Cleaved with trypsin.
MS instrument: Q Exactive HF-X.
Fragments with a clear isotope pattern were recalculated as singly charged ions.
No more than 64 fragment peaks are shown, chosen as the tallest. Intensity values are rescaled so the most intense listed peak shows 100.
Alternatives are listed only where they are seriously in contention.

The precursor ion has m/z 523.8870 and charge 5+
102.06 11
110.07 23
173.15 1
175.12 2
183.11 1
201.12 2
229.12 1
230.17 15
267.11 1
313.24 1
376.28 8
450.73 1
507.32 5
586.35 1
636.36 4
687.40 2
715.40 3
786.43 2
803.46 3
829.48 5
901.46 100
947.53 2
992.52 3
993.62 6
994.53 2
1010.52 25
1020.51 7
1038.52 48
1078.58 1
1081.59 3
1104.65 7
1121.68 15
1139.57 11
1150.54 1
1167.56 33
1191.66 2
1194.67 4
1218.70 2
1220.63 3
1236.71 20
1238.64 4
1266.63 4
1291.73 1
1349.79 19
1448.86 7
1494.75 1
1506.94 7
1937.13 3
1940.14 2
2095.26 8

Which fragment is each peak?
102.06 immonium E
110.07 immonium H
201.12 internal-EV-CO
229.12 internal-EV
230.17 intact tag
267.11 internal-HE
376.28 y1
507.32 y2
586.35 b3
636.36 y3
687.40 a4
715.40 b4
786.43 b5
901.46 b6
993.62 y4
1010.52 a7
1020.51 b7-H2O
1038.52 b7
1104.65 y5-NH3
1121.68 y5
1139.57 a8
1150.54 b8-NH3
1167.56 b8
1218.70 y6-H2O
1236.71 y6
1238.64 a9
1266.63 b9
1349.79 y7
1448.86 y8
1494.75 b11

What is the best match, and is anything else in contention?
(+229.16)-RAEEADHEVLDQK(+229.16)EMK(+229.16) (very strong, 99%)

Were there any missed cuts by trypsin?
The count is 2, after R1 and K13.

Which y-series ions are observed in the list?
y1, y2, y3, y4, y5, y6, y7 and y8.

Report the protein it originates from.
Golgin subfamily B member 1 (GOLGB1, Q14789), residues 584 to 599.

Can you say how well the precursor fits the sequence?
The m/z should be 523.8871 in theory, so the error is -0.3 ppm.